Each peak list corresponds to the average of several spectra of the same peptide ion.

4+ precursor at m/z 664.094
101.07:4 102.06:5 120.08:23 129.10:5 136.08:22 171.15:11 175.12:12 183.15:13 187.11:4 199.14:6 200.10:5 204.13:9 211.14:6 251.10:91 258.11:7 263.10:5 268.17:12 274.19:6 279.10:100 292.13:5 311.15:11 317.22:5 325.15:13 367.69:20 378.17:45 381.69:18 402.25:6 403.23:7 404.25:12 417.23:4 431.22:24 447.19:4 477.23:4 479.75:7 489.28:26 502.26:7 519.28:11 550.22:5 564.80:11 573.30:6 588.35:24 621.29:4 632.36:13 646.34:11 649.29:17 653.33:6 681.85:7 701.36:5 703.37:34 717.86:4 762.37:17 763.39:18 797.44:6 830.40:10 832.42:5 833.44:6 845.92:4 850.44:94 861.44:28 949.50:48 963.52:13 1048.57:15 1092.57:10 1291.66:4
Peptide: AHHGM[Oxidation]VIVPIGYAAQELFDVSQVR - probable, 95%
Mods: oxidation on M5
Calculated monoisotopic mass: 2652.3482 Da
Explained intensity: 55%
From protein: NAD(P)H dehydrogenase (quinone) (wrbA, P0A8G6)
Residues: 132-155
Residues the ladder does not order: A1-M5, I10-G11, A14-Q15
Peaks accounted for:
175.12  y1
274.19  y2
402.25  y3
489.28  y4
588.35  y5
703.37  y6
850.44  y7
963.52  y8
1092.57  y9
763.39  y13++
550.22  b5
649.29  b6
325.15  b6++
762.37  b7
381.69  b7++
861.44  b8
431.22  b8++
479.75  b9++
564.80  b11++
1291.66  b12
646.34  b12++
681.85  b13++
845.92  b16++
797.44  b8-CH4SO
621.29  a6
833.44  a8
183.15  internal PI-CO
187.11  internal VS
200.10  internal AQ
211.14  internal PI
258.11  internal QE
263.10  internal FD
268.17  internal PIG
292.13  internal GYA
502.26  internal PIGYA
573.30  internal PIGYAA
101.07  Imm-Q
102.06  Imm-E
120.08  Imm-F
136.08  Imm-Y

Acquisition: The biological source of the sample is Escherichia coli. Fragmentation type: HCD.